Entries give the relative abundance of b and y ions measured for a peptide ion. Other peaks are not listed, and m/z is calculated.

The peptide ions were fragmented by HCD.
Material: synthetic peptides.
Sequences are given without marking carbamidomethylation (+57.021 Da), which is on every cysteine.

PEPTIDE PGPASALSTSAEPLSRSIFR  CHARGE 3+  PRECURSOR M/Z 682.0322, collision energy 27
155.081 20 b2
175.119 7 y1
252.134 6 b3
323.171 23 b4
410.203 7 b5
481.241 7 b6
488.290 23 y8++
594.325 8 b7
631.846 11 y11++
681.357 43 b8
682.370 999 y12++
725.886 57 y13++
782.428 62 y14++
805.413 30 b17++
817.947 44 y15++
861.463 72 y16++
861.955 61 b18++
896.981 22 y17++
945.508 32 y18++
974.018 49 y19++
1069.516 4 b12

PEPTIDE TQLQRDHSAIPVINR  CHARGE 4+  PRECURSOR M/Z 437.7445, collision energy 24
175.119 35 y1
201.627 37 y3++
230.114 24 b2
251.161 1 y4++
289.162 173 y2
299.687 374 y5++
322.830 12 b8+++
343.198 3 b3
346.509 36 b9+++
356.229 5 y6++
384.204 14 b10+++
402.246 719 y3
416.555 20 b11+++
440.225 30 b7++
471.256 1 b4
483.741 95 b8++
501.314 132 y4
506.955 11 y13+++
519.260 538 b9++
525.286 3 b14+++
549.641 9 y14+++
561.307 1 y10++
575.802 999 b10++
598.367 177 y5
624.328 36 b11++
673.862 65 b12++
711.451 1 y6
742.384 2 b6
879.443 2 b7
1037.512 5 b9
1150.596 4 b10

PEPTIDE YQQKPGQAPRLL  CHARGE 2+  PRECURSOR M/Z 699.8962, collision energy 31
292.129 177 b2
420.188 100 b3
490.306 35 y9++
498.340 63 y4
554.335 28 y10++
569.377 31 y5
754.457 39 y7
851.510 999 y8
979.605 137 y9
1107.663 120 y10

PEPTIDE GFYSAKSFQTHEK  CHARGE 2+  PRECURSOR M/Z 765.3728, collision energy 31
147.113 80 y1
205.097 310 b2
276.155 229 y2
368.160 326 b3
395.198 40 y6++
413.214 327 y3
455.193 148 b4
502.762 111 y8++
508.745 14 b9++
514.262 246 y4
526.230 91 b5
538.280 126 y9++
559.269 13 b10++
581.796 388 y10++
627.799 182 b11++
642.321 131 y5
654.325 143 b6
663.328 640 y11++
692.320 374 b12++
736.862 96 y12++
741.357 108 b7
789.389 275 y6
876.421 999 y7
888.425 61 b8
1004.516 539 y8
1016.484 123 b9
1075.553 332 y9
1117.531 114 b10
1162.585 475 y10
1254.590 90 b11
1325.648 171 y11
1383.633 24 b12

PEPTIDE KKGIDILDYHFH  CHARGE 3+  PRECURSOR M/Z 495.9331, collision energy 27
129.102 366 b2++
156.077 317 y1
220.606 59 y3++
257.197 88 b2
271.668 105 b5++
302.137 426 y4++
303.145 248 y2
314.219 303 b3
328.211 224 b6++
359.651 188 y5++
384.753 114 b7++
427.303 51 b4
440.204 247 y3
442.266 183 b8++
472.735 141 y7++
523.798 25 b9++
530.248 62 y8++
542.330 412 b5
586.790 13 y9++
592.327 77 b10++
603.267 358 y4
615.301 165 y10++
655.414 772 b6
665.861 51 b11++
679.349 389 y11++
718.294 999 y5
768.498 55 b7
831.378 329 y6
883.525 145 b8
944.462 32 y7
1046.588 17 b9
1059.489 37 y8
1229.595 11 y10

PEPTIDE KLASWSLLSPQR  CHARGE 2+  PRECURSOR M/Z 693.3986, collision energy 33
175.119 160 y1
242.186 127 b2
313.223 117 b3
337.187 31 b6++
400.230 202 y3
487.262 358 y4
586.335 74 b5
600.346 265 y5
629.351 18 y11++
673.367 38 b6
713.430 209 y6
786.451 45 b7
800.462 679 y7
899.535 68 b8
986.542 411 y8
1073.574 535 y9
1144.611 999 y10
1257.695 395 y11

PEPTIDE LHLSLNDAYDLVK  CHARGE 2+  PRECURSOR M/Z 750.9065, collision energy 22
147.113 66 y1
246.181 51 y2
251.150 999 b2
359.265 63 y3
364.234 553 b3
432.732 2 b8++
451.266 86 b4
474.292 34 y4
564.350 81 b5
571.777 39 b10++
625.835 12 y11++
628.320 44 b11++
637.356 27 y5
677.854 26 b12++
678.393 41 b6
694.364 398 y12++
708.393 59 y6
793.420 44 b7
823.420 33 y7
864.457 18 b8
937.463 127 y8
1027.521 15 b9
1050.547 69 y9
1137.579 332 y10
1142.548 42 b10
1250.663 504 y11
1255.632 36 b11
1354.700 43 b12

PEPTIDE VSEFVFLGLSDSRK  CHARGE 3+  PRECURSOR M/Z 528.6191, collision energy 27
147.113 64 y1
187.108 228 b2
296.656 21 y5++
316.150 29 b3
381.709 40 y7++
390.246 66 y3
438.251 46 y8++
463.219 56 b4
505.273 64 y4
511.785 210 y9++
561.319 215 y10++
592.305 181 y5
634.854 403 y11++
699.375 566 y12++
705.389 63 y6
742.891 999 y13++
762.410 299 y7
875.495 98 y8
1022.563 126 y9
1121.631 34 y10

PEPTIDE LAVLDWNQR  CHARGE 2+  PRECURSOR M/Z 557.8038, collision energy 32
175.119 78 y1
185.128 846 b2
284.197 421 b3
302.154 5 y4++
303.178 40 y2
359.667 5 y5++
397.281 32 b4
416.209 48 y6++
417.220 136 y3
465.743 27 y7++
501.262 3 y8++
512.308 12 b5
603.300 625 y4
718.327 999 y5
812.430 3 b7
831.411 941 y6
930.479 499 y7
1001.516 197 y8